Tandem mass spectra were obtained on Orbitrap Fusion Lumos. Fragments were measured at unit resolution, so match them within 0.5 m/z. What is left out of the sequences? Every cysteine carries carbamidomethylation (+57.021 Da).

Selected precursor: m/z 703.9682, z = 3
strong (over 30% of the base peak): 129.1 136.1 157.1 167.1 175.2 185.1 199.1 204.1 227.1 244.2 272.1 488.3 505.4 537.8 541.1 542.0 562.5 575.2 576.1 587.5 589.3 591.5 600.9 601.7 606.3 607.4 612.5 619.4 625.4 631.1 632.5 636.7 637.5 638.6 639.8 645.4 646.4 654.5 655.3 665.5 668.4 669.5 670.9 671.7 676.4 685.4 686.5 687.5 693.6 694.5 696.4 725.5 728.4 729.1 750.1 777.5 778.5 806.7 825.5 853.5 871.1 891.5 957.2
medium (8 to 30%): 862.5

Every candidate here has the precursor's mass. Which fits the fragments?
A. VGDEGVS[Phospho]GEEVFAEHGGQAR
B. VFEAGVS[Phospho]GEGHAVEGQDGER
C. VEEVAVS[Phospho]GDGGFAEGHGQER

Pick A, VGDEGVS[Phospho]GEEVFAEHGGQAR. For the b and y ions, the match counts are 11 for A, 4 for B and 1 for C.

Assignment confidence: 99%
Ion assignments: 129.1 (a2), 157.1 (b2 or y1-H2O), 175.2 (y1), 244.2 (a3), 272.1 (b3), 488.3 (y5), 600.9 (y11^2), 625.4 (y6), 665.5 (y12^2), 671.7 (precursor-H3PO4^3), 777.5 (y14^2), 825.5 (y8)